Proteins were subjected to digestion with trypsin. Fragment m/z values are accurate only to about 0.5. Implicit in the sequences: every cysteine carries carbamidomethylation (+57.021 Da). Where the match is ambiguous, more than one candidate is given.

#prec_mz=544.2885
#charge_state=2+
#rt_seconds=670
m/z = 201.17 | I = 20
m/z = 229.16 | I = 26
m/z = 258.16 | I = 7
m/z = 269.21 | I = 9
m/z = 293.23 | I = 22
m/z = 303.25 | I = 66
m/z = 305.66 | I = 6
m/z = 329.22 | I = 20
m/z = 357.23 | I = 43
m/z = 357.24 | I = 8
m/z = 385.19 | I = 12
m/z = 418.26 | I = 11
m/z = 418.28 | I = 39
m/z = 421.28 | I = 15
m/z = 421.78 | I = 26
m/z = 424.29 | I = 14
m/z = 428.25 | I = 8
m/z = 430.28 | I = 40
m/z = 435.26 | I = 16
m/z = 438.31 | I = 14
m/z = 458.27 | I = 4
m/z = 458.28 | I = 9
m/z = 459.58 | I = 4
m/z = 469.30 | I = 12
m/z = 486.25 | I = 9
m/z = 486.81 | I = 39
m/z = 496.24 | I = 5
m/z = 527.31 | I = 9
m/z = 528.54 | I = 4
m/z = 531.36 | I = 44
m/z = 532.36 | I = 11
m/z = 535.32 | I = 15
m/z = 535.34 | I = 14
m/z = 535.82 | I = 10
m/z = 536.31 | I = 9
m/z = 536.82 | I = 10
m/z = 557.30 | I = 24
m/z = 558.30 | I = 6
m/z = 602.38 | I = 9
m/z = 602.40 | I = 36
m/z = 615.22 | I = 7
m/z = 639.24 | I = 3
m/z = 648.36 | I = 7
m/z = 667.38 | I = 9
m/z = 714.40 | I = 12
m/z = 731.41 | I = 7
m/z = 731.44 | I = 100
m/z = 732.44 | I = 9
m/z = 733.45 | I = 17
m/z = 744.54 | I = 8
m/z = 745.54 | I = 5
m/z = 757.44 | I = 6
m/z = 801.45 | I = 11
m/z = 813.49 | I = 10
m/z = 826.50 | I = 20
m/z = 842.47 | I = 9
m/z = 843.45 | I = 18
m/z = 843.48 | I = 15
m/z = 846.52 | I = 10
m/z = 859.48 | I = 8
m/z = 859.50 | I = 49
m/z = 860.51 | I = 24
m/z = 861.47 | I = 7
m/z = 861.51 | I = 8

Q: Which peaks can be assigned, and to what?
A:
a2	201.17
b2	229.16
y2	303.25
a3	329.22
b3	357.23
y3	418.28
y7²⁺	430.28
a4	458.28
b4-NH3	469.30
b4	486.25
y8²⁺	486.81
y4	531.36
y4 iso1	532.36
prec-H2O²⁺	535.32
b5	557.30
b5 iso1	558.30
y5	602.40
y6-NH3	714.40
y6	731.44
y6 iso1	732.44
a7	757.44
y7-NH3	842.47
y7	859.50
y7 iso1	860.51

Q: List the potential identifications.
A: DLQEALDKR
Conf.: very strong

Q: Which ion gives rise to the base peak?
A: The ion observed at m/z 731.44 is y6. It represents the last 6 residues (EALDKR), charge 1+.

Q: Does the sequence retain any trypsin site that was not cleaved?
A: No cut occurred after K8, so the count is 1.